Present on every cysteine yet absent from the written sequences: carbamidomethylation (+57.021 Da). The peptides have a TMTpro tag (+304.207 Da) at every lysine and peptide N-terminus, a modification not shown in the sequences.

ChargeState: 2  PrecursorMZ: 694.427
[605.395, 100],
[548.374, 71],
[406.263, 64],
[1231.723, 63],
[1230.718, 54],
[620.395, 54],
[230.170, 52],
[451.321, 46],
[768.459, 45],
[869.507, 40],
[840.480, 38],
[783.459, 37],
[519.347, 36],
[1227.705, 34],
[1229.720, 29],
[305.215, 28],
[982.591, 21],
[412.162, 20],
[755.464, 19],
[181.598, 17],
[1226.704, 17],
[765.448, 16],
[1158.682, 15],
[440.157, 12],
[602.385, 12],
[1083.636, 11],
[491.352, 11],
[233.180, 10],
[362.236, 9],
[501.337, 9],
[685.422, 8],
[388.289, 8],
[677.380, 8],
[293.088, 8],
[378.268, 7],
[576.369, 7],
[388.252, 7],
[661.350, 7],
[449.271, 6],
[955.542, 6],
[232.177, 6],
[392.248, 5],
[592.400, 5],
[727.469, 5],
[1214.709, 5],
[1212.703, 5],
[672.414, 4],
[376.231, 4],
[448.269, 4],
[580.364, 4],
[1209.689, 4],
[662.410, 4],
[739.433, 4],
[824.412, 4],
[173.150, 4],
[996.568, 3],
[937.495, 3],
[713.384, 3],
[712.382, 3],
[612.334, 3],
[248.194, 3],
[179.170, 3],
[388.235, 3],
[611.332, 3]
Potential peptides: {"TIVM(ox)ATK": "75%"}
Matched peaks:
- whole tag, 305.215
- a(1)+, 378.268
- b(1)+, 406.263
- y(1)+, 451.321
- a(2)+, 491.352
- b(2)-H2O+, 501.337
- b(2)+, 519.347
- y(3)-H2O+, 605.395
- precursor-H2O++, 685.422
- b(4)+, 765.448
- y(5)+, 869.507
- y(6)+, 982.591

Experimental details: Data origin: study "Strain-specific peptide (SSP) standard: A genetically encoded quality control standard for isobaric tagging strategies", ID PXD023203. Sample species: Mus musculus. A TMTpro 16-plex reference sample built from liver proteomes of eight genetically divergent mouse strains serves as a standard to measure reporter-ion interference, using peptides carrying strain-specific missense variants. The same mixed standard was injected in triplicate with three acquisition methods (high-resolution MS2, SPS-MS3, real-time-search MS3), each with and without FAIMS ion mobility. Recorded for this sample: material: liver; mixed channels: liver from 8 mouse strains (129S1/SvImJ, A/J, C57BL/6J, CAST/EiJ, NOD/ShiLtJ, NZO/HlLtJ, PWK/PhJ, WSB/EiJ). Proteins were cut into peptides with trypsin. Spectra were acquired by HCD fragmentation; the instrument was Orbitrap Eclipse.